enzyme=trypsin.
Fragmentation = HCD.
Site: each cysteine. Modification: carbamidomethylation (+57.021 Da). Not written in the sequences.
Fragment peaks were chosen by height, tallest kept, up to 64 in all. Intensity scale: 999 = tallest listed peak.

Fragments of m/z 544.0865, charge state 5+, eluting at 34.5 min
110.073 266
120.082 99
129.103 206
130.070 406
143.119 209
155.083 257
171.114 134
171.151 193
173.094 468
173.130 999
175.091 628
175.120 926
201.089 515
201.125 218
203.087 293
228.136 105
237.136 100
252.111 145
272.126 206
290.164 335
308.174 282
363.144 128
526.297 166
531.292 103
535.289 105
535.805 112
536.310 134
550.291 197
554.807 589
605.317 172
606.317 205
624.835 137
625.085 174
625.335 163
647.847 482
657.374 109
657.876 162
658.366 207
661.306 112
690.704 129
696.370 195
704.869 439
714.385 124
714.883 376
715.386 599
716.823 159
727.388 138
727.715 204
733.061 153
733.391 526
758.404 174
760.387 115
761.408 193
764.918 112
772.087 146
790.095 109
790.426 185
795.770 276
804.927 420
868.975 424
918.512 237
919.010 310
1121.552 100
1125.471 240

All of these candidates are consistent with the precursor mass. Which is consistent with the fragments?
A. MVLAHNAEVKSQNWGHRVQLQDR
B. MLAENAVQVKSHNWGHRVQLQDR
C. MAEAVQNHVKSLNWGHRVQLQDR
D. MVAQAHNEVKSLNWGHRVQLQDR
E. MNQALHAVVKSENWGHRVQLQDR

The answer is MAEAVQNHVKSLNWGHRVQLQDR, option C.

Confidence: confident
Assigned peaks:
110.07,H immonium
143.12,int. AV-CO
171.11,int. AV
173.09,int. AE-CO
173.13,int. SL-CO
175.09,a2
175.12,y1
201.09,int. AE
201.13,int. SL
203.09,b2
228.14,int. VQ
237.14,int. HV
252.11,int. NH
272.13,int. AEA
526.30,y8²⁺
531.29,y4
554.81,y9²⁺
647.85,y10²⁺
658.37,y16³⁺
696.37,y17³⁺
704.87,y11²⁺
761.41,y12²⁺
772.09,y19³⁺
795.77,y20³⁺
804.93,y13²⁺
868.98,y14²⁺
918.51,y15²⁺
919.01,y15²⁺ isotope